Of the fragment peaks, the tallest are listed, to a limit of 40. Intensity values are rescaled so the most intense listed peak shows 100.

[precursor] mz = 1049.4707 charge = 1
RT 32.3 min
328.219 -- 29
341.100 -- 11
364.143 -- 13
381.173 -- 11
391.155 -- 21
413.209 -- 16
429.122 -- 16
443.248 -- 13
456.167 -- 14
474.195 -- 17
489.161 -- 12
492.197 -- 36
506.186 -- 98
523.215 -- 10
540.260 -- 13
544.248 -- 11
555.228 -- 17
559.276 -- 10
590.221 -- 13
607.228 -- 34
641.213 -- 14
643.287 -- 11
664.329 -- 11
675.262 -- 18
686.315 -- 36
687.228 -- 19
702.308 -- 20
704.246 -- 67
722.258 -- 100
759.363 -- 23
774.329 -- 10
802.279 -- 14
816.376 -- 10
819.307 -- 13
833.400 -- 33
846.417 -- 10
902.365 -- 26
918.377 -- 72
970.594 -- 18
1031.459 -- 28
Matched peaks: y3 = 328.219; b3 = 364.143; internal-FQD = 391.155; y4 = 443.248; internal-QDDP = 456.167; b4-H2O = 474.195; b4 = 492.197; internal-FQDD = 506.186; y5-H2O = 540.260; b5-NH3 = 590.221; b5 = 607.228; y6 = 686.315; b6-H2O = 704.246; b6 = 722.258; b7-NH3 = 802.279; y7-NH3 = 816.376; b7 = 819.307; y7 = 833.400; b8 = 918.377; precursor-H2O = 1031.459
Sequence: SEFQDDPVL (confidence 99%)
Modifications: none; Theoretical neutral mass: 1048.4713 Da; Precursor mass error: -7.5 ppm; Intensity explained: 70%; Bonds covered: 7 of 8; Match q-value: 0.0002; Precursor neutral mass: 1048.463 Da; Residues the ladder does not order: S1-E2

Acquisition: Taxonomy: Homo sapiens. The sample: material: pleural effusion cells; clinical group: epithelioid malignant pleural mesothelioma; extract: HLA class I peptides (W6/32 immunoprecipitation). Peptides analyzed as is, no protease digest. These spectra were measured on Bruker Daltonics timsTOF series.